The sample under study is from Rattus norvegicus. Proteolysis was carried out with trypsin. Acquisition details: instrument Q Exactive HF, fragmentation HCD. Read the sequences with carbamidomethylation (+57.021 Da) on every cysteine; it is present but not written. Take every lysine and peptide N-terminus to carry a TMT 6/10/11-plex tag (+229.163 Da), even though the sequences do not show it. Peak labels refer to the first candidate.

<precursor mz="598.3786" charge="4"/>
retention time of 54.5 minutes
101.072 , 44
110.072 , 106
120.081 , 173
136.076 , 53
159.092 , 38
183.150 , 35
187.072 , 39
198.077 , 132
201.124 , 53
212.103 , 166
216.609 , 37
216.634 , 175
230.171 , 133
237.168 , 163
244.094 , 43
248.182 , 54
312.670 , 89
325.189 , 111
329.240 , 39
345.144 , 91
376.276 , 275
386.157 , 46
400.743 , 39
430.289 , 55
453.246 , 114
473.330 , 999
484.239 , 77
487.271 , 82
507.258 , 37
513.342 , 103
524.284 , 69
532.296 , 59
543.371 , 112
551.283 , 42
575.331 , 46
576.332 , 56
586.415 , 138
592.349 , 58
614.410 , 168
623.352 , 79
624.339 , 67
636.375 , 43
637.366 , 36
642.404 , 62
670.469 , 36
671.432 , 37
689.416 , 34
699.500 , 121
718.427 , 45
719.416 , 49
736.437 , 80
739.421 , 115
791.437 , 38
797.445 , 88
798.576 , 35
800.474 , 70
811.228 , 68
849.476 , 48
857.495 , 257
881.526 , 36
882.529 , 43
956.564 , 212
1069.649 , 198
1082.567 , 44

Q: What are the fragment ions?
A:
473.330  y2
376.276  y1
857.495  b7
956.564  b8
1069.649  b9
614.410  b4
212.103  internal PN
237.168  y2(2+)
586.415  y3
230.171  cleaved tag
699.500  y4
453.246  internal PNIQ
543.371  b3
325.189  internal LPN
623.352  internal PNIQAV
800.474  b6
524.284  internal PNIQA
430.289  b2
101.072  imm Q
244.094  internal Q[Deamidated]GG
187.072  internal Q[Deamidated]G
329.240  b1
798.576  y5

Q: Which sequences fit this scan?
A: VTIAQ[Deamidated]GGVLPNIQAVLLPK
Probability: 95%

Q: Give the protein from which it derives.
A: Histone H2A type 1-C (P0C169), residues 101 to 119 (other genes whose proteins hold it: 21).

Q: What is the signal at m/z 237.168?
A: Ion y2(2+) is the peak at m/z 237.168: the last 2 residues (PK), charge 2+.